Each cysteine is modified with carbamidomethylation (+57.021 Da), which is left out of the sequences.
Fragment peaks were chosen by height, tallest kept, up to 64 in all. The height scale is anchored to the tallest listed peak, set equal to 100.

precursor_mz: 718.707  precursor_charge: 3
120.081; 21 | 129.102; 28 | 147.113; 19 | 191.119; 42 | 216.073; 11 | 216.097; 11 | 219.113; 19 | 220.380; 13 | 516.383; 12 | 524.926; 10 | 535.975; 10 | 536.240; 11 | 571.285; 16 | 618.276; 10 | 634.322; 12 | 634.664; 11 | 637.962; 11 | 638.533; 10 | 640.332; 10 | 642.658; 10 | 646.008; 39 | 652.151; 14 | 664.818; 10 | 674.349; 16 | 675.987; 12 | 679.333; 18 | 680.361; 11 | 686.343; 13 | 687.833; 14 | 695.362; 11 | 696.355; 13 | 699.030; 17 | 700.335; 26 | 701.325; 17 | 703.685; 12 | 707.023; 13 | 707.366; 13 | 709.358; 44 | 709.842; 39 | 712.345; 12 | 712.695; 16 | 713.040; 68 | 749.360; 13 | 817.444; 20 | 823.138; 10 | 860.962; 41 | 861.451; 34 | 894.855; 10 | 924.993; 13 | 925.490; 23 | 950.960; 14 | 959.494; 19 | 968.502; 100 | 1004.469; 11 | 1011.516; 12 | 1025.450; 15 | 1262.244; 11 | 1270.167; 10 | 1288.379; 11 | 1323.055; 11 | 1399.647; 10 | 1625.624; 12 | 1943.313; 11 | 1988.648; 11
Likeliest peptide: AFSQSSTLRNHQIIHTGEK
Match confidence: strong, 90%
Could also be: n/a
Elemental formula: C92H148N30O30
Calculated mass: 2153.0978 Da
Bonds covered: 7 of 18
Observed mass: 2153.099 Da
Fragment annotation:
- 120.08: immonium F
- 129.10: y1-H2O
- 147.11: y1
- 191.12: a2
- 219.11: b2
- 571.29: y5
- 646.01: y17+++
- 679.33: b12++
- 712.70: parent-H2O+++
- 713.04: parent-NH3+++
- 817.44: y14++
- 860.96: b15++
- 924.99: y16++
- 925.49: y16++ isotope
- 959.49: y17-H2O++
- 968.50: y17++

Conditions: Sample conditions: run type: standard. Method used for fragmentation: HCD. Origin: chemical peptide synthesis.